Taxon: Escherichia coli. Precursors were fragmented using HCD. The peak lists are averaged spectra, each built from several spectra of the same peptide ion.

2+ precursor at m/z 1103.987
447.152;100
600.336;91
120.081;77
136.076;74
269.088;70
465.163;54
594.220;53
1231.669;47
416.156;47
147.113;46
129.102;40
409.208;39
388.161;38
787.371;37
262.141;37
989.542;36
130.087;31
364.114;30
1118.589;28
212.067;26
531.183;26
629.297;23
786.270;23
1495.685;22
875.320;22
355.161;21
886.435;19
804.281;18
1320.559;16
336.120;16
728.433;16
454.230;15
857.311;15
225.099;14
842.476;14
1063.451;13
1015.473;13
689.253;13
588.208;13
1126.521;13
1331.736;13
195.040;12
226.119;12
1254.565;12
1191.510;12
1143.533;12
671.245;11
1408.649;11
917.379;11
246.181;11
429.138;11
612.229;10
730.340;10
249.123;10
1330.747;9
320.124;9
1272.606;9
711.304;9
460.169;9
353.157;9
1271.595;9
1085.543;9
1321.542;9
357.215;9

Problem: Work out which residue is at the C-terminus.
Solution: Residue: lysine (K).

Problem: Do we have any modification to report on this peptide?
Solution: Yes, the peptide bears nitrosylation on Y3.

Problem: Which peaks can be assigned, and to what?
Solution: y1 +K 147.113, y2 +D 262.141, y3 +F 409.208, y5 +GY 629.297, y6 +T 730.340, y7 +G 787.371, y8 +V 886.435, y9 +E 1015.473, y10 +Q 1143.533, y11 +Q 1271.595, y12 +H 1408.649, y13 +S 1495.685, b11 1321.542, y1-H2O 129.102, y1-NH3 130.087, y11-NH3 1254.565, SHQ internal 353.157, immonium F 120.081, immonium Y 136.076, y11 isotope 1272.606

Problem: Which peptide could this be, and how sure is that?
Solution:
1. DGY[Nitrosyl]TFVSHQQEVGTGYFDK (prob. 99%)

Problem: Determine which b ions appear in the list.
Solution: b11.

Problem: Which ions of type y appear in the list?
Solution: y1, y2, y3, y5, y6, y7, y8, y9, y10, y11, y12 and y13.